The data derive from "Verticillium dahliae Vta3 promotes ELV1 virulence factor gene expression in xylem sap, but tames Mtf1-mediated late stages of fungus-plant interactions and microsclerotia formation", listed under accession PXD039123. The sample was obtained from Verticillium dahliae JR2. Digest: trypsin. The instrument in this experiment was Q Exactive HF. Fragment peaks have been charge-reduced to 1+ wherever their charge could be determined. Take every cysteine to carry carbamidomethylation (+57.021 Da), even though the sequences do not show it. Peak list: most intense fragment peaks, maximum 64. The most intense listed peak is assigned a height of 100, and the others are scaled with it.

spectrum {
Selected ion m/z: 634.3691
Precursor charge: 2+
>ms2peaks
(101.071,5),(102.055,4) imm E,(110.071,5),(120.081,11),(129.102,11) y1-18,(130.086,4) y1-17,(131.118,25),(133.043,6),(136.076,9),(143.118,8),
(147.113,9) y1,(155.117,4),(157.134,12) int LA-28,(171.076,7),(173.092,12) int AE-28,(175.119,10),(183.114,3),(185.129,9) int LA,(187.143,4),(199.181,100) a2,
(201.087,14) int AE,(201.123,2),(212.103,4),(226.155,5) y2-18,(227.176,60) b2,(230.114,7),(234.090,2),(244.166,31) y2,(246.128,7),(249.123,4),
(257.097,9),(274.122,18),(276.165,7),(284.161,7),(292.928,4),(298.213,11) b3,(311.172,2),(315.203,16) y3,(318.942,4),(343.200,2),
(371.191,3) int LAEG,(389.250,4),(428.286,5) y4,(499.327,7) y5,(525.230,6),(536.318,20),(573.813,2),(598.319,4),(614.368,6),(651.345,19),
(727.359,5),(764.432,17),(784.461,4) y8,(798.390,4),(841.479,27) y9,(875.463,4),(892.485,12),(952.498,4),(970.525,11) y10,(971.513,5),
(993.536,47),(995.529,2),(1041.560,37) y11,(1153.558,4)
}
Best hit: LLAEGGIDALAPK
Assignment confidence: almost certain, 99%
Competing matches: none
Mods: none | Matched intensity: 53% | Protein match: Large ribosomal subunit protein mL54 (BJF96_g4808, A0A2J8ELL5) | Residues: 152-164 | Protein's organism: Verticillium dahliae | Neutral mass: 1266.724 Da | Order not shown by the fragments: G6-D8